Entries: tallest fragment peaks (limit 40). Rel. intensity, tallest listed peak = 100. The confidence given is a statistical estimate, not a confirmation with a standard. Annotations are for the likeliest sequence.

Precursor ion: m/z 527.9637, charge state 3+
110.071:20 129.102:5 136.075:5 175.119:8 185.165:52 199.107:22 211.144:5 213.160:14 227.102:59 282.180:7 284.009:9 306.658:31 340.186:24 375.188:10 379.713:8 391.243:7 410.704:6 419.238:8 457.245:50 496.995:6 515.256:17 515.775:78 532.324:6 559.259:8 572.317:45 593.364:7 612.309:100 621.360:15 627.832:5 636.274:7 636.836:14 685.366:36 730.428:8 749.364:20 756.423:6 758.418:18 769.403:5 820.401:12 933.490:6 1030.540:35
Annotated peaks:
ion	m/z
y1	175.119
y4	515.256
y5	612.309
y5(2+)	306.658
y6	749.364
y6(2+)	375.188
y7	820.401
y7(2+)	410.704
y8	933.490
y9	1030.540
y9(2+)	515.775
y10(2+)	572.317
y11(2+)	636.836
y12(2+)	685.366
y12(3+)	457.245
b2	213.160
y11-18(2+)	627.832
a2	185.165
internal PE-28	199.107
internal IP	211.144
internal PE	227.102
internal PLA	282.180
internal IPE	340.186
internal PLAH	419.238
internal PELPLA	621.360
imm H	110.071
Assignment: VIPELPLAHPPNER (99%)
Elemental formula: C72H116N20O20
Calculated mass: 1580.8675 Da
Precursor error: +1.1 ppm
Intensity explained: 87%
Cleavages seen: 10 of 13
Source protein: Programmed cell death 1 ligand 1 (CD274, Q9NZQ7)
Protein's organism: Homo sapiens
Measured neutral mass: 1580.869 Da
Residues whose order the peaks leave open: V1-I2, P11-E13

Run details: The sample was obtained from Homo sapiens. Fragmentation was carried out by HCD.